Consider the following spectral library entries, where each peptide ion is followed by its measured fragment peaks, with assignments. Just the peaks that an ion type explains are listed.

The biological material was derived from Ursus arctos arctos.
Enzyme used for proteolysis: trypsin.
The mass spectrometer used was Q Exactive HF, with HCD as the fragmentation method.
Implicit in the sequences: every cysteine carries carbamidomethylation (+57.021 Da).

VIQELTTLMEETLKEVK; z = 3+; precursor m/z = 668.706
147.113 [168] y1; 185.166 [1000] a2; 213.161 [233] b2; 246.182 [195] y2; 341.220 [114] b3; 357.216 [105] y3-H2O
371.192 [197] int. IQE; 375.225 [101] y3; 503.321 [161] y4; 553.792 [90] y9++; 610.340 [75] y10++; 616.408 [92] y5
660.855 [117] y11++; 711.384 [160] y12++; 717.457 [165] y6; 767.930 [73] y13++; 846.501 [221] y7; 887.473 [120] y15-H2O++
887.968 [183] y15-NH3++; 975.537 [393] y8; 1106.581 [570] y9; 1219.667 [246] y10; 1320.715 [205] y11; 1421.760 [165] y12
1534.849 [73] y13
Conf.: 99%

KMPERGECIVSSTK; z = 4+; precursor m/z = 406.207
129.103 [1000] y1-H2O; 130.087 [238] y1-NH3; 133.044 [66] immonium C(cam); 147.113 [384] y1; 230.151 [107] y2-H2O; 242.133 [48] b2-H2O
243.116 [53] b2-NH3; 248.161 [236] y2; 260.144 [108] b2; 335.193 [201] y3; 404.216 [59] y4-H2O; 414.707 [122] b7++
422.226 [832] y4; 494.722 [254] b8++; 521.296 [253] y5; 551.268 [81] b9++; 569.271 [158] int. PERGE; 729.299 [292] int. PERGEC
Conf.: 99%

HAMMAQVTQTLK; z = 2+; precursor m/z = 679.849
101.071 [85] immonium Q; 110.072 [940] immonium H; 129.102 [219] y1-H2O; 130.087 [130] y1-NH3; 147.113 [255] y1; 181.109 [407] a2
209.103 [1000] b2; 212.103 [51] int. TQ-H2O; 230.114 [74] int. TQ; 260.197 [107] y2; 322.133 [344] b3-H2O; 327.131 [37] b6-NH3++
334.126 [33] int. AMM; 335.643 [40] b6++; 340.144 [167] b3; 361.242 [106] y3; 385.177 [49] b7++; 426.696 [90] b8-H2O++
435.699 [62] b8++; 443.189 [37] a4; 471.185 [90] b4; 471.290 [38] y4-H2O; 472.277 [49] y4-NH3; 489.303 [60] y4
514.228 [31] a5; 541.254 [72] b10-H2O++; 542.220 [121] b5; 590.352 [203] y5; 670.279 [184] b6; 670.841 [97] prec-H2O++
689.419 [85] y6; 769.348 [152] b7; 800.447 [52] y7-NH3; 817.478 [60] y7; 852.379 [56] b8-H2O; 870.391 [55] b8
888.514 [204] y8; 998.453 [42] b9; 1019.560 [192] y9; 1081.492 [66] b10-H2O; 1099.504 [36] b10; 1150.596 [417] y10
1221.636 [218] y11
Conf.: 99%

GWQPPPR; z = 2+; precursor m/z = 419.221
70.066 [474] immonium P; 84.045 [236] immonium Q-NH3; 101.071 [523] immonium Q; 112.087 [25] immonium R-NH3; 158.092 [29] y1-NH3; 159.092 [62] immonium W
175.119 [226] y1; 216.113 [344] a2; 233.643 [50] y4++; 244.108 [324] b2; 255.146 [44] y2-NH3; 272.171 [156] y2
351.214 [28] y3-H2O; 352.199 [88] y3-NH3; 369.225 [267] y3; 372.166 [22] b3; 449.250 [48] y4-NH3; 466.278 [1000] y4
577.313 [109] y5-NH3; 594.334 [97] y5
Conf.: 98%

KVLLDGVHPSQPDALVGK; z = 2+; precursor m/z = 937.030
129.102 [603] y1-H2O; 130.087 [81] y1-NH3; 147.113 [121] y1; 186.124 [98] y2-H2O; 204.134 [495] y2; 284.125 [121] int. PDA
303.203 [488] y3; 313.151 [54] int. PSQ; 323.243 [51] b3-H2O; 341.256 [109] b3; 397.208 [108] int. PDAL; 416.287 [155] y4
426.344 [58] a4; 454.339 [70] b4; 487.323 [311] y5; 496.280 [99] int. PDALV; 569.365 [355] b5; 587.833 [55] b11++
693.873 [178] b13++; 697.462 [140] a7; 699.406 [415] y7; 720.384 [74] b14-H2O++; 725.457 [316] b7; 729.391 [580] b14++
766.904 [62] y15++; 776.928 [60] b15-H2O++; 785.933 [440] b15++; 810.435 [56] y8-NH3; 823.454 [168] y16++; 827.460 [57] y8
835.465 [226] b16++; 844.506 [101] b8-H2O; 862.515 [864] b8; 863.985 [56] b17++; 872.985 [53] y17++; 914.491 [138] y9
928.031 [172] prec-H2O++; 1011.547 [1000] y10; 1130.604 [177] y11-H2O; 1148.608 [376] y11; 1156.647 [79] b11-H2O; 1174.660 [359] b11
1304.694 [396] y13; 1386.743 [201] b13; 1419.715 [197] y14; 1457.779 [135] b14; 1532.812 [103] y15; 1570.868 [265] b15
1645.887 [61] y16; 1669.931 [161] b16
Conf.: 99%